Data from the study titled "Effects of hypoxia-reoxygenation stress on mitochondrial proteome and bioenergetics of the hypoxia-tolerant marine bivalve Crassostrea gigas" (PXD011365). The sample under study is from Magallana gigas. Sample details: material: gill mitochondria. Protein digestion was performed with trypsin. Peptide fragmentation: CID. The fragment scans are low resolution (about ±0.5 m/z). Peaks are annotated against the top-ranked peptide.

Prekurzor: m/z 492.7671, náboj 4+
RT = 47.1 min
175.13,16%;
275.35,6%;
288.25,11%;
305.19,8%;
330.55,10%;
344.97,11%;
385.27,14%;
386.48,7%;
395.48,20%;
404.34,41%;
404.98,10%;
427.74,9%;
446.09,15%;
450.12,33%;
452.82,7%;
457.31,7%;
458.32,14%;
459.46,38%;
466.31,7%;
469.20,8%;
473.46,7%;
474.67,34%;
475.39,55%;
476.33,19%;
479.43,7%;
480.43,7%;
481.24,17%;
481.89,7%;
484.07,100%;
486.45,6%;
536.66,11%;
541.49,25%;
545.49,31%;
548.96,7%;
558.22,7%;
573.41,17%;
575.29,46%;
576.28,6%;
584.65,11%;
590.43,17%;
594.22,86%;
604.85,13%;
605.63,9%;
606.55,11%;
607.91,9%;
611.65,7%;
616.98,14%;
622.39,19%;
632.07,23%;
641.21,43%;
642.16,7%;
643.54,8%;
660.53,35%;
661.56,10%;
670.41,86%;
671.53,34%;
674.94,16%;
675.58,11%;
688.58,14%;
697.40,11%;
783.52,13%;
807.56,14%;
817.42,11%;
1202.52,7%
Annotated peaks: 446.09 -> y4+, 575.29 -> y5+ +E, 288.25 -> y5++, 395.48 -> y7++ +TL, 783.52 -> b7+, 590.43 -> b11++, 641.21 -> b12++ +T, 697.40 -> b13++ +L, 548.96 -> y10-H2O++, 632.07 -> b12-H2O++, 344.97 -> y6++ or b10-H2O+++, 427.74 -> b8++ or b12+++, 688.58 -> y6+ or b13-H2O++, 576.28 -> y5+ isotope
Top hit: AVFAKEHAPVETLEEAVK
Est. probability: 99%
Modifications: none | Chemical formula: C89H142N22O28 | Calculated monoisotopic mass: 1967.0364 Da | Mass error: +1.5 ppm | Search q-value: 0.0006 | Neutral mass: 1967.039 Da